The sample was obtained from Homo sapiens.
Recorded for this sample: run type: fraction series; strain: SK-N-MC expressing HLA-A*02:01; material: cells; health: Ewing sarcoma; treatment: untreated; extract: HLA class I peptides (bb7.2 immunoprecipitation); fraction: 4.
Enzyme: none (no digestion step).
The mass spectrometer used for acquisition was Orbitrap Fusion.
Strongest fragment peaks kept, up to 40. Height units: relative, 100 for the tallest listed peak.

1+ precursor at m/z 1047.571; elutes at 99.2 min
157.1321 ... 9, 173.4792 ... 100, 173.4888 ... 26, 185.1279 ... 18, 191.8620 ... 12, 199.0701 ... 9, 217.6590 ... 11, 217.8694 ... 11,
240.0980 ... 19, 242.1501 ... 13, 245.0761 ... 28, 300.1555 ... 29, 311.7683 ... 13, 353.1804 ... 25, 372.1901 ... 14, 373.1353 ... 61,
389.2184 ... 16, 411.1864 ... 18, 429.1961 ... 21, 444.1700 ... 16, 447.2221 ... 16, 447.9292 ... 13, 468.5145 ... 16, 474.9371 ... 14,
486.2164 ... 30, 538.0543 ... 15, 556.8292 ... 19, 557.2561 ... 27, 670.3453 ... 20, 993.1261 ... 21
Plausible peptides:
- ALDEQLFLV, probability 98%
Modified residues: none | Theoretical neutral mass: 1046.5648 Da | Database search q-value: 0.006 | Protein match: Janus kinase and microtubule-interacting protein 2 (JAKMIP2, Q96AA8) | Residues: 243-251 | Neutral mass: 1046.564 Da | Residues whose order the peaks leave open: A1-L2, F7-V9
Fragment assignments:
a2 157.13
b2 185.13
b3 300.16
internal-DEQ 373.14
internal-QLF 389.22
b4-H2O 411.19
b4 429.20
internal-LDEQ 486.22
b5 557.26
b6 670.35